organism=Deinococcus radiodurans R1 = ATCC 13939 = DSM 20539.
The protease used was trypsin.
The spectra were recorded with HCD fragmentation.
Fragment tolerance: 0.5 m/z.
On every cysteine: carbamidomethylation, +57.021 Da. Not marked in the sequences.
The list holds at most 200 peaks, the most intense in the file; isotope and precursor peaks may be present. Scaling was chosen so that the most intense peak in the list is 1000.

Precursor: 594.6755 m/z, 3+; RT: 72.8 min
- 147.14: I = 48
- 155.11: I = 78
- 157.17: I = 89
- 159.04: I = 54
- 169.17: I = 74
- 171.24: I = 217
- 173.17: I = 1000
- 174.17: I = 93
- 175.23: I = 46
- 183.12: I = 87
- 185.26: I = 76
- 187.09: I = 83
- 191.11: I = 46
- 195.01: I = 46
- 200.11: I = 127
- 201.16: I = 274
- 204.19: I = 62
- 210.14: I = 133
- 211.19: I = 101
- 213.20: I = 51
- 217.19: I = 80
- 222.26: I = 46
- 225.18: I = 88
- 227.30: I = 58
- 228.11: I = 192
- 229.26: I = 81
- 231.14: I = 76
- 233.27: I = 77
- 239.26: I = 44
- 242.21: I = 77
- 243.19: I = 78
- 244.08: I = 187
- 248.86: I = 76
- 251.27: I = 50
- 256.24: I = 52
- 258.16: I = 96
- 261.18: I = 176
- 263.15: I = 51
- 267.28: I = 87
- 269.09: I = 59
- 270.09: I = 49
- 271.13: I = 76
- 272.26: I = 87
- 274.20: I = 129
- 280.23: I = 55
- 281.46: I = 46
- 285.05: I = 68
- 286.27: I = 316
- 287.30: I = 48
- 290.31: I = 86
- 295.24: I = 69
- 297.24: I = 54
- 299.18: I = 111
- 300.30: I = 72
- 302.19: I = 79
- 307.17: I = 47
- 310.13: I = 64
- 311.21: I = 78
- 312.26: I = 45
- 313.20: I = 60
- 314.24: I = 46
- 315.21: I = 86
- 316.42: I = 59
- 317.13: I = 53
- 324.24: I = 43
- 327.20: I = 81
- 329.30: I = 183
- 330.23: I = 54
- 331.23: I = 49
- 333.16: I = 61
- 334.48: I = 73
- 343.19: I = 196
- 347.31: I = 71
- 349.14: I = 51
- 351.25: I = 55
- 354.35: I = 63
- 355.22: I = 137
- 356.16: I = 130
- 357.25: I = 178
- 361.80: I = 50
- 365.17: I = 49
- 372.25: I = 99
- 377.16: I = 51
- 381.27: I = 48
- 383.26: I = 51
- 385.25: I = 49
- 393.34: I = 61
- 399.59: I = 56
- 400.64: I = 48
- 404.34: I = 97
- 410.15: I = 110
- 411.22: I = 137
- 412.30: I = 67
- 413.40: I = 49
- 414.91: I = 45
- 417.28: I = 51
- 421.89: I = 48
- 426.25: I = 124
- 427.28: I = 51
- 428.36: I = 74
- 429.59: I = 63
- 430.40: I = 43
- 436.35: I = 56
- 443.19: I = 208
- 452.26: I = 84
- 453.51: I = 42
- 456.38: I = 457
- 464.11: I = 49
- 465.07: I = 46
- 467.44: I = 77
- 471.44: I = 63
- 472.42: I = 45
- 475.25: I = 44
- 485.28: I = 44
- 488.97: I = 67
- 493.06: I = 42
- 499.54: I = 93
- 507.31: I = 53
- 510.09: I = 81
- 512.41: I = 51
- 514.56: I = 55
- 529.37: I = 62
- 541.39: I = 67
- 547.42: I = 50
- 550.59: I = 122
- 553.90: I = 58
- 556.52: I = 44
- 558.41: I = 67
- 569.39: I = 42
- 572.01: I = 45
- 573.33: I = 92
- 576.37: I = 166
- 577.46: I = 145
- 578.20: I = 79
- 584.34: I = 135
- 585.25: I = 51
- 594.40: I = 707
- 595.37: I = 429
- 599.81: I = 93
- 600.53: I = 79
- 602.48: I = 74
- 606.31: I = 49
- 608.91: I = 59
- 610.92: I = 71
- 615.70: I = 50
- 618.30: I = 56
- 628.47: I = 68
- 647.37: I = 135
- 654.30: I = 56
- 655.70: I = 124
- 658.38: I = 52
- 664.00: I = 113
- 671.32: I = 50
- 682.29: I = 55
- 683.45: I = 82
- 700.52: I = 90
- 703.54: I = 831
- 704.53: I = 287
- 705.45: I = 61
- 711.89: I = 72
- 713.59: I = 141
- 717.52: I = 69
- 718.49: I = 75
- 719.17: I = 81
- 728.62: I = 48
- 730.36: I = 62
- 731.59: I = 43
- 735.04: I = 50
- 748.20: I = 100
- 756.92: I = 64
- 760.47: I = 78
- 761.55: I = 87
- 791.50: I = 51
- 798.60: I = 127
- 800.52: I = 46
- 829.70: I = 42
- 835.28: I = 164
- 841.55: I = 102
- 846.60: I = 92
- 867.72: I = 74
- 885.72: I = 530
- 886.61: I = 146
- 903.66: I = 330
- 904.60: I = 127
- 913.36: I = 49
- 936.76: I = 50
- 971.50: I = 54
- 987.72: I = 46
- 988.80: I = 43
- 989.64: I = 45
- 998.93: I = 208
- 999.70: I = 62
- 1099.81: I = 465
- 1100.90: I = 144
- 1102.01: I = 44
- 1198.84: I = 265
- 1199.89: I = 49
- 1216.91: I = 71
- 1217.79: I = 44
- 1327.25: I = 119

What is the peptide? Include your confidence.
LGDAVQVTISDVKPLAR
Conf.: very high

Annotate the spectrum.
b2 = 171.24, b3 = 286.27, a4 = 329.30, b4 = 357.25, y4 or b5 = 456.38, y10 2+ or b11 2+ = 550.59, b6 = 584.34, b6 iso1 = 585.25, b12 2+ or y11 2+ = 599.81, b13 2+ or y12 2+ = 664.00, b7 = 683.45, b14-H2O 2+ = 703.54, y13 2+ = 713.59, y7 = 798.60, y16 2+ = 835.28, y8 = 885.72, y8 iso1 = 886.61, y10 = 1099.81, y10 iso1 = 1100.90, y11 or b12 = 1198.84